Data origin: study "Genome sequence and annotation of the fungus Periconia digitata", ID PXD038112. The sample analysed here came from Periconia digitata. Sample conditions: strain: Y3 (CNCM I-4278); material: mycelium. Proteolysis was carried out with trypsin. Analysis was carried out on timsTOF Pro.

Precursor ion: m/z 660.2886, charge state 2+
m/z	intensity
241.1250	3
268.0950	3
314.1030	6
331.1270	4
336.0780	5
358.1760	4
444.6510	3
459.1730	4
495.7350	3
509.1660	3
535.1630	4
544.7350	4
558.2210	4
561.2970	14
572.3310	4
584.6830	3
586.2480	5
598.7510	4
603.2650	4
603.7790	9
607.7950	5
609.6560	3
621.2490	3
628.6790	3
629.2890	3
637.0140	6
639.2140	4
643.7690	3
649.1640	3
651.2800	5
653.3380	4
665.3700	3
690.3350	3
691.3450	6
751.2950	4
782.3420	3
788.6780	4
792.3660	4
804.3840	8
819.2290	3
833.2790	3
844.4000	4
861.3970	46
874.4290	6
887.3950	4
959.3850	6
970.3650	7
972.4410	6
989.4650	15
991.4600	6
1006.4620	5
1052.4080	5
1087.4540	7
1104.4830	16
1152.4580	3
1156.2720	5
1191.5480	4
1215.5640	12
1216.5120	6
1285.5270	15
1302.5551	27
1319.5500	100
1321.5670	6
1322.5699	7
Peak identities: 561.2970 y5 | 690.3350 y6 +E | 804.3840 y7 +N | 861.3970 y8 +G | 989.4650 y9 +Q | 1104.4830 y10 +D | 603.2650 y11^2 +T | 331.1270 b3 +NTD | 459.1730 b4 +Q | 972.4410 y9-NH3 | 1087.4540 y10-NH3 | 314.1030 b3-NH3 | 970.3650 b9-NH3 | 651.2800 precursor-H2O^2
Putative IDs:
1. NTDQGNEDIASR [99%]
PTMs: none; Mass error: -9.3 ppm; Measured neutral mass: 1318.563 Da; Order not fixed by the main ion series: D8-R12